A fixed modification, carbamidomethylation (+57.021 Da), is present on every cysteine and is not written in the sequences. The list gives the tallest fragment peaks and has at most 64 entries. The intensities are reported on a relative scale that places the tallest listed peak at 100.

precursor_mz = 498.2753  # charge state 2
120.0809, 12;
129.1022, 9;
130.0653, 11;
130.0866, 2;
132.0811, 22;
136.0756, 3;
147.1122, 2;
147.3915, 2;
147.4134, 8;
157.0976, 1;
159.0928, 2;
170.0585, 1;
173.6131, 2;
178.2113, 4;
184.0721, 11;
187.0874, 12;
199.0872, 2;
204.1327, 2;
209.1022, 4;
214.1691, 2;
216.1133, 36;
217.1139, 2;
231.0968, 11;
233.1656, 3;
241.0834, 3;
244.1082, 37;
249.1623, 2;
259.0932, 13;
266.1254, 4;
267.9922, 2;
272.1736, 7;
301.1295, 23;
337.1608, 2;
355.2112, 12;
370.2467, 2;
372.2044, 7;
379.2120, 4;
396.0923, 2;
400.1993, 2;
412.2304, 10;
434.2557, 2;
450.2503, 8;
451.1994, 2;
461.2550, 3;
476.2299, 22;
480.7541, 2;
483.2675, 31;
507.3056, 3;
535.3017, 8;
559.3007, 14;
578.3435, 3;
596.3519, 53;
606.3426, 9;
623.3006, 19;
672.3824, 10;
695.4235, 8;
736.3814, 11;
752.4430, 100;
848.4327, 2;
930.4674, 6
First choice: GWGVLGAHAK (99%)
Modified residues: none | Theoretical neutral mass: 994.5348 Da | Matched intensity: 56% | Bonds covered: 6 of 9 | From protein: Peptidoglycan-recognition protein (LOC113502933, A0A7E5WIG9) | Position in protein: 118-127 | Neutral mass: 994.536 Da | Residues the ladder does not order: G1-W2, G6-A7, H8-A9
Matched peaks: {"y1-H2O": 129.1022, "y1-NH3": 130.0866, "y1": 147.1122, "int GV": 157.0976, "immonium W": 159.0928, "int AH": 209.1022, "a2": 216.1133, "b2": 244.1082, "int GAH": 266.1254, "b3": 301.1295, "int GAHA": 337.1608, "y3": 355.2112, "a4": 372.2044, "int LGAH": 379.2120, "b4": 400.1993, "y9-NH3^2+": 461.2550, "y5": 483.2675, "y6": 596.3519, "y7": 695.4235, "y8": 752.4430}

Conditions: The study covers Spodoptera frugiperda and Trichoplusia ni. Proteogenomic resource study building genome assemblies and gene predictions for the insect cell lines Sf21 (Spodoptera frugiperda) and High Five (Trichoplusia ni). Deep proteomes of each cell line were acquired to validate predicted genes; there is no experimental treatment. The sample: strain: High Five; material: cells; extract: tryptic peptides, high pH reversed-phase prefractionated; method: MaxQuant Andromeda peak list, HCD FTMS. Proteins were proteolysed with trypsin. Fragment m/z values are singly charged equivalents where a charge could be assigned, and as recorded otherwise.